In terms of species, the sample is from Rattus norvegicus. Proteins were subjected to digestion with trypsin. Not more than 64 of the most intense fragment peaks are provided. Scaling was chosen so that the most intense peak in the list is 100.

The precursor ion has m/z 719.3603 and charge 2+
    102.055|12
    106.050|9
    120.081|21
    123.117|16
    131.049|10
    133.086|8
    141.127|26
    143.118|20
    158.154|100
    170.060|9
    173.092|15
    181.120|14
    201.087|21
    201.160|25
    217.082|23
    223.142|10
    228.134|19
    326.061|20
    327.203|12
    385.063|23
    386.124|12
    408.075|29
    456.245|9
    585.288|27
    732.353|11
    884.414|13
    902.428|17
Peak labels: 106.050 is y1 +S; 228.134 is b2 +[Carbamidomethyl]-IG; 327.203 is b3 +V; 456.245 is b4 +E; 585.288 is b5 +E; 732.353 is b6 +F; 217.082 is y2-H2O; 902.428 is b8-H2O; 143.118 is a1; 102.055 is Imm-E; 120.081 is Imm-F
ID: [Carbamidomethyl]-IGVEEFSTLVAES
Chance of being right: 75%
Precursor neutral mass: 1436.706 Da